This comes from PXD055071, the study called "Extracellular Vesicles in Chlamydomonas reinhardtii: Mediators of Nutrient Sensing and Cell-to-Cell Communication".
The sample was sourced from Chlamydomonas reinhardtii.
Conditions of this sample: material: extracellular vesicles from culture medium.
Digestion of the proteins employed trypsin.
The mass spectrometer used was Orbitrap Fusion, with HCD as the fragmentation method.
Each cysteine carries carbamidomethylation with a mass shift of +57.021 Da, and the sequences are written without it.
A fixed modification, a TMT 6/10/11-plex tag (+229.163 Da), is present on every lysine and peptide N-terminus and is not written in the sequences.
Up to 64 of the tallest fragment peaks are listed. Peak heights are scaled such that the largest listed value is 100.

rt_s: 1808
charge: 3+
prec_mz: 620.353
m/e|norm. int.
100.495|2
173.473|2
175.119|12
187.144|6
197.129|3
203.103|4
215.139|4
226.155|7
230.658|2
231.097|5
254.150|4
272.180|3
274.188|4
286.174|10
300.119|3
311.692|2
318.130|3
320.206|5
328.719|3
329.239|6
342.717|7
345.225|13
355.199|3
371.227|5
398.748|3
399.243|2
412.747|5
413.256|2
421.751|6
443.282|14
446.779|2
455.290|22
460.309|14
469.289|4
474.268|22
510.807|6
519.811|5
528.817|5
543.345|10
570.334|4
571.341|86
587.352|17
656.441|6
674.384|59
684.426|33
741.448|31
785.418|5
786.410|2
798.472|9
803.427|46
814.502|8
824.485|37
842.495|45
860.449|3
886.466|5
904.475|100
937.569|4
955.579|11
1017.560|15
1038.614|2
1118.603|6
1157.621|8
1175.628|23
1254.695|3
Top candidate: VNQIGTITESIEAVR [almost certain]
PTMs: only the fixed ones
Molecular formula: C77[13C]4H140N21[15N]O27
Theoretical neutral mass: 1858.0363 Da
Intensity explained: 81%
Neutral mass: 1858.037 Da
Fragment assignments: y1 at 175.119; int(TI-CO) at 187.144; int(TI-H2O) at 197.129; int(TE-CO) at 203.103; int(TI) at 215.139; int(TE) at 231.097; y2 at 274.188; int(TES-H2O) at 300.119; int(TES) at 318.130; b1 at 329.239; y3 at 345.225; b2 at 443.282; y4 at 474.268; a3 at 543.345; b3 at 571.341; y5 at 587.352; y6 at 674.384; b4 at 684.426; b5 at 741.448; y7-H2O at 785.418; y7 at 803.427; a6 at 814.502; b6-H2O at 824.485; b6 at 842.495; y8-H2O at 886.466; y8 at 904.475; b7-H2O at 937.569; b7 at 955.579; y9 at 1017.560; b8-H2O at 1038.614; y10 at 1118.603; y11-H2O at 1157.621; y11 at 1175.628; b10-H2O at 1254.695